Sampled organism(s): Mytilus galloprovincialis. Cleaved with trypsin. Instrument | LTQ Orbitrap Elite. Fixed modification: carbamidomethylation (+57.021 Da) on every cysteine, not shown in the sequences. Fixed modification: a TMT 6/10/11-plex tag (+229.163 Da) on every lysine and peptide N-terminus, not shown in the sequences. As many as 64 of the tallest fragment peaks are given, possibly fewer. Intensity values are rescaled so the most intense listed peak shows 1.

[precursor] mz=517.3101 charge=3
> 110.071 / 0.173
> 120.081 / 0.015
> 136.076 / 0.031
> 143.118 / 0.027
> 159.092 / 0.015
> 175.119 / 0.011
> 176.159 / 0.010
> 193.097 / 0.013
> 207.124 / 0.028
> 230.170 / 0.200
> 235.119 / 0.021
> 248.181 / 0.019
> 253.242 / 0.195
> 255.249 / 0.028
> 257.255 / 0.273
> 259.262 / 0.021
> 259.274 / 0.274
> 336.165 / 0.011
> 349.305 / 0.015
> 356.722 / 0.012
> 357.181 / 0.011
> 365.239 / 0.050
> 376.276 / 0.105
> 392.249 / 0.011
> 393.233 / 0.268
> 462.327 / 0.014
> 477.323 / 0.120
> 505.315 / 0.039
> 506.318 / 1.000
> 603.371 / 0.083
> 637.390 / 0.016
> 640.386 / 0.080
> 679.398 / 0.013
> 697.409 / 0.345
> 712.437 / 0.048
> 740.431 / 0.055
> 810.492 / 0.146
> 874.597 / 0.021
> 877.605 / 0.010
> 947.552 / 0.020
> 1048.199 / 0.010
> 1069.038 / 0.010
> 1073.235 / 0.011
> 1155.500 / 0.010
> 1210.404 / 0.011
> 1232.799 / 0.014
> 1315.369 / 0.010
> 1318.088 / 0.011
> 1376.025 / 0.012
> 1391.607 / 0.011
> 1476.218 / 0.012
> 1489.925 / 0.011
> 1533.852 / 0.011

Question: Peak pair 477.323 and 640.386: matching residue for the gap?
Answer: The residue mass of tyrosine (Y) is 163.063, which matches the gap of 163.063.

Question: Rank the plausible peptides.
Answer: YLPHLGYTK
Certainty: firm, 99%

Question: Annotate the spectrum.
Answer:
b2	506.32
y4	697.41
b1	393.23
intact tag	230.17
imm(H)	110.07
y5	810.49
y2	477.32
y1	376.28
b3	603.37
y3	640.39
b4	740.43
a1	365.24
a4	712.44
imm(Y)	136.08
PH-CO internal	207.12
PH internal	235.12
y6	947.55
y4-H2O	679.40

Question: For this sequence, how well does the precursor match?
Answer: A theoretical m/z of 517.3096 puts the error at +1.0 ppm.

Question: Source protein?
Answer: Tyrosine--tRNA ligase (MGAL_10B057028, A0A8B6CQ86), residues 201 to 209.

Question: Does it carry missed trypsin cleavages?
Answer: It has none.

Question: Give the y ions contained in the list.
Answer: y1, y2, y3, y4, y5 and y6.